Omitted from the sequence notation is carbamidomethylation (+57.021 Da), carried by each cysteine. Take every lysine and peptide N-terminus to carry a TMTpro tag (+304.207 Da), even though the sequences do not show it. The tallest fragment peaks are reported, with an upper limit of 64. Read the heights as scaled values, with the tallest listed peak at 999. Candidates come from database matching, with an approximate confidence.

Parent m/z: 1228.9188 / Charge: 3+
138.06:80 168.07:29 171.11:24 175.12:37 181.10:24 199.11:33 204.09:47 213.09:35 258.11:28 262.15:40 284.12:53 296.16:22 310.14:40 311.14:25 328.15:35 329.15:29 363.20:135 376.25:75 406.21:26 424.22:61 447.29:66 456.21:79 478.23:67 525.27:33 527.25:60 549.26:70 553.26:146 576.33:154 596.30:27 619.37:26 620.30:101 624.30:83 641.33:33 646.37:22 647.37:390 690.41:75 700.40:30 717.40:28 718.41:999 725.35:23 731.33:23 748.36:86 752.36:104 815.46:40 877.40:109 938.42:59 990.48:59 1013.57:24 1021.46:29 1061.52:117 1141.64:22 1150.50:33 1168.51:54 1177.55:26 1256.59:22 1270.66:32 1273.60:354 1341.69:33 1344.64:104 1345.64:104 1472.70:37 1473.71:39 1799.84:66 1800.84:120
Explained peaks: 175.12 (y1 +R) | 262.15 (y2 +S) | 363.20 (y3 +T) | 478.23 (y4 +D) | 549.26 (y5 +A) | 620.30 (y6 +A) | 748.36 (y7 +Q) | 877.40 (y8 +E) | 990.48 (y9 +L) | 1061.52 (y10 +A) | 1273.60 (y12 +PD) | 1344.64 (y13 +A) | 1472.70 (y14 +Q) | 1799.84 (y17 +PTE) | 376.25 (b1 +A) | 447.29 (b2 +A) | 576.33 (b3 +E) | 647.37 (b4 +A) | 718.41 (b5 +A) | 815.46 (b6 +P) | 1013.57 (b8 +PT) | 1270.66 (b10 +QE) | 1341.69 (b11 +A) | 731.33 (y7-NH3) | 1256.59 (y12-NH3) | 700.40 (b5-H2O) | 619.37 (a4) | 690.41 (a5) | 171.11 (PT-CO internal) | 181.10 (PT-H2O internal) | 199.11 (PT internal) | 213.09 (PD internal) | 258.11 (QE internal) | 284.12 (APD internal) | 296.16 (PPT internal) | 310.14 (TEP-H2O internal) | 311.14 (QEA-H2O internal) | 328.15 (TEP internal) | 329.15 (QEA internal) | 424.22 (PPTQ internal) | 456.21 (PTQE internal) | 527.25 (PTQEA internal) | 553.26 (PPTQE internal) | 624.30 (PPTQEA internal) | 1345.64 (y13 iso1) | 1473.71 (y14 iso1) | 1800.84 (y17 iso1)
Top hit: AAEAAPPTQEAQGETEPTEQAPDALEQAADTSR, secure, 99%
PTMs: only the fixed ones; Elemental formula: C146[13C]7H243N41[15N]2O62; Calculated mass: 3683.7359 Da; Mass error: -0.4 ppm; Intensity explained: 87%; Bond coverage: 23 of 32; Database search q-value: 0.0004; Protein: Cell cycle and apoptosis regulator protein 2 (CCAR2, Q8N163); Location: 447-479; Species: Homo sapiens; Order not fixed by the main ion series: P7-T8, Q9-E10, Q12-E16, P17-E19, P22-D23

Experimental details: Sample source (organism): Homo sapiens. Conditions of this sample: strain: HEC-50B; material: cells; time: 12 days culture; extract: phosphopeptides (Fe-NTA enrichment); mixed conditions: wild type and MAPK14 knockout, 2D monolayer and 3D spheroid; fraction: 2. Digestion enzyme: trypsin. Mass spectrometer: Orbitrap Exploris 480. Fragmentation method: HCD.